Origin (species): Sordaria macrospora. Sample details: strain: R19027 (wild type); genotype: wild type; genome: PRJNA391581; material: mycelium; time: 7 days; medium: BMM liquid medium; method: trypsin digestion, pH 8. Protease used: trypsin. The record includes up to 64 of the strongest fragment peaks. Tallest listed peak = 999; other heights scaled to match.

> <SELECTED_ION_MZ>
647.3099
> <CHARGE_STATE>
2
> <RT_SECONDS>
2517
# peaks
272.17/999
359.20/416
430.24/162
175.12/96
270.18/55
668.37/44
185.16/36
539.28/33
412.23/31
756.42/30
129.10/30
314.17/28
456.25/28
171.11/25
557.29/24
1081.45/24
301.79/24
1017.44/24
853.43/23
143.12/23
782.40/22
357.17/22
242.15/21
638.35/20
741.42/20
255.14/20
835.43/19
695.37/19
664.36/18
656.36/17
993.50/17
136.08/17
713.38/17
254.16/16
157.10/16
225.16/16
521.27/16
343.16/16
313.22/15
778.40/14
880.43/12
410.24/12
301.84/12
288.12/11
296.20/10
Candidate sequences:
1. VGIADTVGC[Trioxidation]ASPR, probability 0.90
PTMs: trioxidation on C9
Elemental formula: C51H88N16O21S
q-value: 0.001
From protein: homocitrate synthase (SMACR_00737, A0A8S8ZY16)
Location: 197-209
Taxon: Sordaria macrospora
Precursor neutral mass: 1292.605 Da
Peak annotations: 129.10 = a2; 143.12 = int. GI-CO; 157.10 = b2; 171.11 = int. GI; 175.12 = y1; 242.15 = int. GIA; 254.16 = y2-H2O; 255.14 = y2-NH3; 270.18 = b3; 272.17 = y2; 288.12 = int. ADT; 357.17 = int. GIAD; 359.20 = y3; 412.23 = y4-H2O; 430.24 = y4; 456.25 = b5; 539.28 = b6-H2O; 557.29 = b6; 638.35 = b7-H2O; 656.36 = b7; 695.37 = b8-H2O; 713.38 = b8